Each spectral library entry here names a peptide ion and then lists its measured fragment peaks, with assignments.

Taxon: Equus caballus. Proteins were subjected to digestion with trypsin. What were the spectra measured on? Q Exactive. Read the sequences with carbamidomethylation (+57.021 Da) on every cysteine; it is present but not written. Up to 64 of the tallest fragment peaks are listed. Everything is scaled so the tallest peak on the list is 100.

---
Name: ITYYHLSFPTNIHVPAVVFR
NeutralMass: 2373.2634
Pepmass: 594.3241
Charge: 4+
mz: [136.076, 141.102, 142.123, 152.107, 159.113, 167.056, 169.097, 175.119, 187.108, 187.144, 207.113, 209.140, 215.140, 221.085, 223.155, 237.123, 237.135, 239.095, 240.095, 241.093, 251.151, 265.119, 268.166, 273.134, 284.172, 285.010, 287.007, 295.140, 297.203, 299.062, 300.192, 301.058, 301.130, 303.020, 313.150, 339.239, 355.070, 356.071, 357.067, 367.234, 374.082, 414.214, 418.995, 419.996, 421.255, 426.235, 446.182, 464.193, 520.324, 537.246, 563.294, 565.241, 591.362, 650.329, 671.389, 678.323, 688.415, 787.483, 797.392, 894.414, 912.423, 924.543, 1337.645, 1349.763]
h: [17, 4, 14, 4, 4, 7, 11, 12, 4, 19, 4, 9, 8, 4, 8, 13, 6, 23, 10, 4, 12, 5, 11, 5, 5, 50, 11, 5, 6, 23, 4, 5, 10, 4, 8, 4, 61, 74, 28, 8, 4, 4, 4, 6, 5, 5, 4, 11, 5, 4, 7, 8, 5, 4, 4, 5, 100, 24, 4, 5, 4, 20, 4, 3]
ion: ["imm Y", null, null, null, null, null, null, "y1", null, "a2", null, null, "b2", null, null, null, null, null, null, null, null, null, "internal-VPA", null, null, null, null, "internal-PTN-18", null, null, null, null, null, null, "internal-PTN", null, null, null, null, "internal-VPAV", null, "internal-YHL", null, null, "y3", "internal-PTNI", null, "internal-YYH", "y4", null, "internal-PTNIH", "internal-TYYH", "y5", "a5", "y6-17", "b5", "y6", "y7", null, null, null, "y8", "b11", "y12"]
Confidence: 99%

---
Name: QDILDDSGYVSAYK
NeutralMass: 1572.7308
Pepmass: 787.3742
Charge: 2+
mz: [130.087, 133.061, 136.076, 147.113, 155.081, 170.096, 175.119, 181.061, 193.098, 197.129, 198.087, 199.072, 199.181, 201.124, 216.098, 217.082, 221.092, 226.082, 227.066, 229.118, 240.134, 244.093, 246.145, 258.145, 272.173, 292.166, 294.145, 299.139, 308.124, 310.176, 322.140, 327.134, 329.183, 339.166, 340.150, 342.203, 344.145, 357.104, 357.177, 375.115, 381.214, 396.156, 414.167, 423.151, 424.255, 452.251, 468.246, 510.183, 525.198, 538.180, 567.271, 567.320, 628.342, 637.244, 678.236, 682.306, 730.375, 732.342, 826.358, 874.431, 989.454, 996.460, 1104.485, 1217.569]
h: [18, 6, 61, 34, 10, 24, 18, 21, 5, 6, 24, 11, 10, 15, 21, 16, 5, 55, 33, 12, 12, 100, 9, 6, 5, 7, 11, 14, 9, 37, 6, 22, 6, 28, 18, 5, 6, 6, 45, 6, 22, 9, 7, 7, 5, 9, 56, 6, 11, 13, 11, 15, 9, 6, 6, 8, 6, 9, 6, 21, 18, 6, 28, 17]
ion: ["y1-17", null, "imm Y", "y1", null, null, null, null, "internal-GY-28", null, null, null, null, "internal-DI-28", "a2", null, "internal-GY", "b2-18", "b2-17", "internal-DI", "internal-VSA-18", "b2", null, "internal-VSA", null, "y2-18", null, null, "internal-SGY", "y2", "internal-SAY", null, "a3", "b3-18", "b3-17", "internal-DIL", "internal-LDD", null, "b3", "internal-DDSG", "y3", null, null, "internal-DSGY", null, "b4-18", "y4", null, null, null, null, null, null, null, null, "b6-18", "y6", null, "b8-18", "y8", "y9", null, "y10", "y11"]
Confidence: 99%

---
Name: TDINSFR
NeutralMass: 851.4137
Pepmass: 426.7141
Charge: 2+
mz: [130.087, 136.076, 141.102, 144.066, 145.097, 147.113, 153.066, 157.134, 158.093, 164.118, 169.134, 171.077, 171.149, 173.056, 175.119, 183.113, 187.144, 189.087, 197.129, 199.071, 201.124, 207.113, 209.140, 213.087, 215.139, 217.082, 228.135, 235.108, 237.135, 245.124, 251.151, 262.152, 269.124, 284.160, 286.151, 291.931, 303.177, 305.161, 309.943, 312.156, 314.146, 318.193, 322.187, 336.203, 342.130, 375.236, 392.193, 397.256, 402.246, 409.219, 458.272, 500.282, 501.315, 506.236, 522.272, 523.263, 534.232, 548.284, 571.358, 600.383, 619.319, 636.347, 677.325, 751.373]
h: [12, 17, 11, 23, 14, 11, 8, 7, 28, 7, 7, 61, 14, 14, 100, 8, 8, 64, 40, 11, 26, 13, 26, 8, 12, 61, 15, 8, 42, 9, 7, 12, 8, 9, 20, 8, 17, 16, 11, 11, 35, 66, 8, 51, 10, 21, 7, 7, 47, 38, 38, 13, 54, 28, 15, 100, 8, 9, 19, 12, 8, 84, 15, 31]
ion: [null, null, null, null, null, null, null, null, "y1-17", null, null, null, null, null, "y1", null, null, "a2", null, "b2-18", null, null, null, null, null, "b2", null, null, null, null, null, null, null, null, null, null, null, "y2-17", null, "b3-18", null, null, "y2", null, null, null, "y3-17", null, null, "y3", null, null, null, "y4-17", null, "y4", null, null, null, null, "y5-17", "y5", null, "y6"]
Confidence: 99%